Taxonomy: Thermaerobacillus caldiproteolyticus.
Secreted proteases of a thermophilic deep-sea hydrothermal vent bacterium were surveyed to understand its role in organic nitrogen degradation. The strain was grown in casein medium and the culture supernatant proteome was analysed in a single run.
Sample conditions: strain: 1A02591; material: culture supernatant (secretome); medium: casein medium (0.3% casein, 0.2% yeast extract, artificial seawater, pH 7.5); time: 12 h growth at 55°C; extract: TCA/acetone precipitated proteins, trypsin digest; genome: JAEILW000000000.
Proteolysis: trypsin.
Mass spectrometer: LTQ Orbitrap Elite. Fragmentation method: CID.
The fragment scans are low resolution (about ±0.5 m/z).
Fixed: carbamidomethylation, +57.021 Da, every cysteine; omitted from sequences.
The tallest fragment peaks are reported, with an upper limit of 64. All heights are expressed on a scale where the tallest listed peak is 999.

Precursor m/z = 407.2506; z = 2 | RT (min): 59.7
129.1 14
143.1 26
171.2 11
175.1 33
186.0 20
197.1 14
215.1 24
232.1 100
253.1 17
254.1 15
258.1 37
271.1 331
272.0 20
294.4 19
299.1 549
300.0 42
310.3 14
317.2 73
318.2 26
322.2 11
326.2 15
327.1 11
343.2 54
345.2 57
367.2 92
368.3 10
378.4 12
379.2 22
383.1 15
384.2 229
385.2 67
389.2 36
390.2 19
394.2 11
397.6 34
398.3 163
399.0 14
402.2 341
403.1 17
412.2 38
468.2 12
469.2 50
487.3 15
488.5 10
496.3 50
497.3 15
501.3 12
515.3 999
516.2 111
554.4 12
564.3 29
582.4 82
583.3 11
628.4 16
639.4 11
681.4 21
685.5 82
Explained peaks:
175.1  y1
232.1  y2
345.2  y3
402.2  y4
515.3  y5
258.1  y5^2+
685.5  y7
343.2  y7^2+
186.0  b3
299.1  b4
412.2  b5
469.2  b6
582.4  b7
215.1  y2-17
564.3  b7-18
271.1  a4
384.2  a5 or y4-18
398.3  precursor-18^2+
403.1  y4 13C
516.2  y5 13C
583.3  b7 13C
Peptide matches:
1. GAGIIGIGR	very high, 99%
Elemental formula: C35H64N12O10 | Monoisotopic mass: 812.4868 Da | Share of listed intensity explained: 80% | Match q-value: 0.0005 | Protein's organism: Thermaerobacillus caldiproteolyticus | Observed mass: 812.487 Da | Order not fixed by the main ion series: G1-A2